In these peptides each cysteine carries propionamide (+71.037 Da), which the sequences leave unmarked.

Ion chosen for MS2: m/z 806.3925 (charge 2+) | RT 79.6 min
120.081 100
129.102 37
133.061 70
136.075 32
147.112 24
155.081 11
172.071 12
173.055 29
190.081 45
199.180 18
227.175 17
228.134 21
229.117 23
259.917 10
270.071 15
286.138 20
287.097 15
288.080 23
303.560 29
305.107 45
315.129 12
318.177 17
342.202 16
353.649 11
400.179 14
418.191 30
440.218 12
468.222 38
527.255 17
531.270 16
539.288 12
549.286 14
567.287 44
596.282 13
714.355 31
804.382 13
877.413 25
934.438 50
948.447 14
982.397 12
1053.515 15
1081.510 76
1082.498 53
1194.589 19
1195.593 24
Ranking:
  GTTHAVFYGFLLN(deam)GN	99%
Mods: deamidation on N13
Elemental formula: C75H106N18O22
Precursor error: -1.5 ppm
Share of listed intensity explained: 72%
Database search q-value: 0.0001
Order taken from the database: G1-A5
Peak labels: 120.081 [imm(F)] | 1081.510 [b10] | 133.061 [y1] | 934.438 [b9] | 305.107 [y3] | 190.081 [y2] | 567.287 [b6] | 468.222 [b5] | 136.075 [imm(Y)] | 714.355 [b7] | 418.191 [y4] | 173.055 [y2-NH3] | 877.413 [b8] | 1195.593 [b11 isotope] | 229.117 [int(LN(deam))] | 288.080 [y3-NH3] | 286.138 [int(LN(deam)G)] | 1194.589 [b11] | 199.180 [int(LL-CO)] | 227.175 [int(LL)] | 342.202 [int(LLN(deam))] | 531.270 [y5] | 287.097 [y3-H2O] | 1053.515 [a10] | 400.179 [y4-H2O] | 172.071 [y2-H2O] | 539.288 [a6]

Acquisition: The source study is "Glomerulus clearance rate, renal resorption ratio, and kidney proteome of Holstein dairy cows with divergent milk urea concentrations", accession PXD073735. Species sampled: Bos taurus. The sample: strain: German Holstein; material: kidney cortex and medulla; medium: total mixed ration, 15% crude protein. The peptides result from digestion with trypsin. The peptides were measured on Q Exactive HF.